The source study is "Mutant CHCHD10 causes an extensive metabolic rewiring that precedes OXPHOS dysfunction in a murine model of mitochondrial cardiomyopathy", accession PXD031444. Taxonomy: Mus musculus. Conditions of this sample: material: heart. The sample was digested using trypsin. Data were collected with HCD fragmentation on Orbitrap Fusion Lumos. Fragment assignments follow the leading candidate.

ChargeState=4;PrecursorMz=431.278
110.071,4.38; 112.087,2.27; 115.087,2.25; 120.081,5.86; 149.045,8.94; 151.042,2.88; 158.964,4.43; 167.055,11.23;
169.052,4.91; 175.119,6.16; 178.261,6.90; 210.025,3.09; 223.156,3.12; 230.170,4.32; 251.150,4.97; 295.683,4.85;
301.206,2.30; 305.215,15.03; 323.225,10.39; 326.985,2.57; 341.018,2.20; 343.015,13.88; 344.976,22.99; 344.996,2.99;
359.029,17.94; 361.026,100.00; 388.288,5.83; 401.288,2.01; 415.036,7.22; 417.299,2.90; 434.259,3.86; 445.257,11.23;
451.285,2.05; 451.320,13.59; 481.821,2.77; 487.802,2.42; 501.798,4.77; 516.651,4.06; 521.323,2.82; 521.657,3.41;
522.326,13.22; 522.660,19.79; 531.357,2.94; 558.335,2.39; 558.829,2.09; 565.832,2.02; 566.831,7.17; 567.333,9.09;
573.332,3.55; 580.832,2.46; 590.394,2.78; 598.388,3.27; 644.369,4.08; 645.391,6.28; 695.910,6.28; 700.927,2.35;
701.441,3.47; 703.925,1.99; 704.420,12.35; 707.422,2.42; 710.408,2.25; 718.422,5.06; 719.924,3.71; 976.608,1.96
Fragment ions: R-17 immonium at 112.087; b2^2+ at 295.683; intact tag at 305.215; y4^2+ at 417.299; b1 at 434.259; b5^2+ at 445.257; y1 at 451.320; y5^2+ at 481.821; b6^2+ at 501.798; y6^2+ at 531.357; b7^2+ at 558.335; b2-17 at 573.332; y2-17 at 590.394; b3-17 at 644.369
Leading candidate: [TMTpro]-ERAVELLRK[TMTpro] (90%)
Elemental formula: C64[13C]14H138N18[15N]4O20 | Matched intensity: 17% | Bond coverage: 8 of 8 | Taxon: Mus musculus | Observed mass: 1721.083 Da